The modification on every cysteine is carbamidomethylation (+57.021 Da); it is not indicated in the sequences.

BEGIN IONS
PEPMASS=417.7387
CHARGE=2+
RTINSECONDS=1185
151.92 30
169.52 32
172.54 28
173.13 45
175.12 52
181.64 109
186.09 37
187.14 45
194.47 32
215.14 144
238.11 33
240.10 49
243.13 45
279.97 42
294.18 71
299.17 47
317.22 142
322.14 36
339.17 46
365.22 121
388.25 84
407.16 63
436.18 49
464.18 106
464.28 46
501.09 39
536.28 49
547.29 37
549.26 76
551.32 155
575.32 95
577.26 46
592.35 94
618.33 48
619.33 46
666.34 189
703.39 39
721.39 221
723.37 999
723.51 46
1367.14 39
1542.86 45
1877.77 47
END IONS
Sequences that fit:
1. IEQVAFK: 0.99
Molecular formula: C39H63N9O11 | Theoretical neutral mass: 833.4647 Da | Precursor error: -2.2 ppm | Matched intensity: 23% | Bond coverage: 5 of 6 | Organism: Saccharomyces cerevisiae | Measured neutral mass: 833.463 Da
Annotated peaks: y6 721.39, a2 215.14, y3 365.22, y5-NH3 575.32, y5 592.35, y2 294.18, internal QVA 299.17, y4 464.28, b2 243.13

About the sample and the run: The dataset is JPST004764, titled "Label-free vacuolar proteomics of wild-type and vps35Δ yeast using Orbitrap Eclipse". The sample analysed here came from Saccharomyces cerevisiae. Conditions of this sample: strain: BY4741; material: isolated vacuoles; genotype: vps35 deletion; time: stationary phase. Peptides were generated by digestion with trypsin. Which instrument and fragmentation? Orbitrap Eclipse and HCD.